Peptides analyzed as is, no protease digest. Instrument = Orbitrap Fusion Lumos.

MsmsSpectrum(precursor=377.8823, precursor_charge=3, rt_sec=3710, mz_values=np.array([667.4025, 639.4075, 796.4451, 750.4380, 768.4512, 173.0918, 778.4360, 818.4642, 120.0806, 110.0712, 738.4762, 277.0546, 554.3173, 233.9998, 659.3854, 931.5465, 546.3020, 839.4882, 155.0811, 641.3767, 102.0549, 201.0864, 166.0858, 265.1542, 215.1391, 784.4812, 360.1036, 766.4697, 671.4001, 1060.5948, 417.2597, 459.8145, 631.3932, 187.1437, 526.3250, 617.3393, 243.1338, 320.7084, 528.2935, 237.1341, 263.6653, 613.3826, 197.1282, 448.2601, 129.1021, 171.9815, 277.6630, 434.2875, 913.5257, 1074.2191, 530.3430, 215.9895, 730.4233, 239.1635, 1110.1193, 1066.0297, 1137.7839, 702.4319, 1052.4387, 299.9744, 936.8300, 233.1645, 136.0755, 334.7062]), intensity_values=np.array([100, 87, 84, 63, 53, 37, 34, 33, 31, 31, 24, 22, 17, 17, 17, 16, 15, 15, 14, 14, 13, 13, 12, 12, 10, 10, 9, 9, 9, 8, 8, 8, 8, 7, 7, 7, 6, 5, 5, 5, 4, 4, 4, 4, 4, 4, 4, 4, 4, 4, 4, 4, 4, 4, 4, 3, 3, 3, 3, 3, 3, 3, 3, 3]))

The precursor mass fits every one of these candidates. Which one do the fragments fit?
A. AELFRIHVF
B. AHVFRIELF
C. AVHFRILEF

Select A (AELFRIHVF). How many b and y ions match? 9 for A, 2 for B and 2 for C.

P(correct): 0.99
Peaks accounted for:
| m/z | ion |
|---|---|
| 173.0918 | a_2 |
| 818.4642 | y_6 |
| 120.0806 | imm. F |
| 110.0712 | imm. H |
| 554.3173 | int(FRIH) |
| 931.5465 | y_7 |
| 546.3020 | int(ELFR) |
| 102.0549 | imm. E |
| 201.0864 | b_2 |
| 166.0858 | y_1 |
| 265.1542 | y_2 |
| 671.4001 | y_5 |
| 1060.5948 | y_8 |
| 417.2597 | int(LFR) |
| 617.3393 | b_5 |
| 530.3430 | int(LFRI) |
| 730.4233 | b_6 |
| 702.4319 | a_6 |